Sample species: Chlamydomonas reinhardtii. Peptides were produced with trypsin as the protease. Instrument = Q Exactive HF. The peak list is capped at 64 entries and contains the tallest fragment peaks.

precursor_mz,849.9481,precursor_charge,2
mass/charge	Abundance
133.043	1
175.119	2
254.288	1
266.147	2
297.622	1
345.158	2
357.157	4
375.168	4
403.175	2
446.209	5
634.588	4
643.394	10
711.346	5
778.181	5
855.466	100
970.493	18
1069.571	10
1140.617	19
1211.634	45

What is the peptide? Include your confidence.
1. ITC[Carbamidomethyl]LAAVDPDQVVAAR, almost certain, 99%

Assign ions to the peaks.
175.119 y_1, 643.394 y_6, 855.466 y_8, 970.493 y_9, 1069.571 y_10, 1211.634 y_12, 375.168 b_3, 357.157 b_3-18, 345.158 int C[Carbamidomethyl]LA, 446.209 int TC[Carbamidomethyl]LA, 133.043 C(cam) immonium

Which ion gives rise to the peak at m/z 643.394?
m/z 643.394: y_6, the last 6 residues (QVVAAR), charge 1+.

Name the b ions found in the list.
b3.